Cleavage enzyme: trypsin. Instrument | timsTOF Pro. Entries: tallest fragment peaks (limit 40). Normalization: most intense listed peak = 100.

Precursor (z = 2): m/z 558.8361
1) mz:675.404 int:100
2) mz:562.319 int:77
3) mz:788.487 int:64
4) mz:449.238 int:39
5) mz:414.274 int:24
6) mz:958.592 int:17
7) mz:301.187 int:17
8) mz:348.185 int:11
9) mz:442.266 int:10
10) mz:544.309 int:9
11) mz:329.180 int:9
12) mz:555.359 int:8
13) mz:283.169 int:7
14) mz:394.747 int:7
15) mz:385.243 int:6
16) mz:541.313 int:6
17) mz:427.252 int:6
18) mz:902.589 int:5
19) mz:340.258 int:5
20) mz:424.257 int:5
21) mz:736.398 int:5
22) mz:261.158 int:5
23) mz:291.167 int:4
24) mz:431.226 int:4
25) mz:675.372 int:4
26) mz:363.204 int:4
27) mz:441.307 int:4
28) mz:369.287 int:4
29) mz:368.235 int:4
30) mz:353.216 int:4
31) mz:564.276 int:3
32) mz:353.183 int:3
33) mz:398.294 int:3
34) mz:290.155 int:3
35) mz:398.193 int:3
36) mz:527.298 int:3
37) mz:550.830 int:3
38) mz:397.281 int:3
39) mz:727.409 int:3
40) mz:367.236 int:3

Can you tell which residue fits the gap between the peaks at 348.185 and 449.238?
It works out to 101.053, which fits threonine (T) (residue mass 101.048).

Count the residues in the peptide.
Residues: 12.

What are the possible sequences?
1. GTGLLILTSGGK	very strong

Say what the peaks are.
261.158 [y3]; 301.187 [a4]; 329.180 [b4]; 340.258 [internal-LLI]; 348.185 [y4]; 385.243 [internal-TGLL]; 394.747 [y8^2]; 397.281 [internal-GLLI]; 414.274 [a5]; 424.257 [b5-H2O]; 431.226 [y5-H2O]; 441.307 [internal-LILT]; 442.266 [b5]; 449.238 [y5]; 544.309 [y6-H2O]; 562.319 [y6]; 675.404 [y7]; 788.487 [y8]; 958.592 [y10]